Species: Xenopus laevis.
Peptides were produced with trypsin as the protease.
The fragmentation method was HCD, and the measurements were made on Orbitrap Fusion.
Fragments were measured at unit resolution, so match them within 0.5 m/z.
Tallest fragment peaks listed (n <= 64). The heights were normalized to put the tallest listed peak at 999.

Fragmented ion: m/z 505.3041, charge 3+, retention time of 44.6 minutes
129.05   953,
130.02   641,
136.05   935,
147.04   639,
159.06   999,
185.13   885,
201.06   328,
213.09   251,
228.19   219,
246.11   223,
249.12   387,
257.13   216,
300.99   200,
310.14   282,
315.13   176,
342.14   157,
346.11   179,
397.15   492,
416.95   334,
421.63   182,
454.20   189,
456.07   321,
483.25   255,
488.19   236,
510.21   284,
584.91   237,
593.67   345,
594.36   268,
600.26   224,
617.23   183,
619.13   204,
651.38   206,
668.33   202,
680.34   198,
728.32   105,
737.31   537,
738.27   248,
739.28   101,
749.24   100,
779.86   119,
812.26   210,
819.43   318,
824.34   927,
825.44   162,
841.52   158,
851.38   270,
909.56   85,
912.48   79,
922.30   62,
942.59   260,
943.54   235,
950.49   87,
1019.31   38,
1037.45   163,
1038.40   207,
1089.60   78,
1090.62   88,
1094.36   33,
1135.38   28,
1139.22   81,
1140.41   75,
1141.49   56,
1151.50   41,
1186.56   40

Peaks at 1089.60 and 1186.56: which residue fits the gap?
The spacing comes out at 96.96. That corresponds to proline (P), residue mass 97.05.

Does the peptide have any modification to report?
None.

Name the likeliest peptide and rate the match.
VIDPFTIKPLDKK
P(correct): 99%

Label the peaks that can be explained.
129.05 y1-H2O, 185.13 a2, 147.04 y1, 593.67 y10^2+, 310.14 b3-H2O, 942.59 y8, 213.09 b2, 584.91 y10-H2O^2+, 600.26 y5, 257.13 y2-H2O, 651.38 y11^2+, 300.99 y5^2+, 421.63 y7^2+, 315.13 y8^3+, 841.52 y7, 728.32 y6, 1089.60 y9, 1186.56 y10

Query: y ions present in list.
y1, y5, y6, y7, y8, y9, y10 and y11.

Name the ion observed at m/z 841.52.
That peak, m/z 841.52, is y7: the last 7 residues (IKPLDKK), charge 1+.

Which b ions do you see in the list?
b2.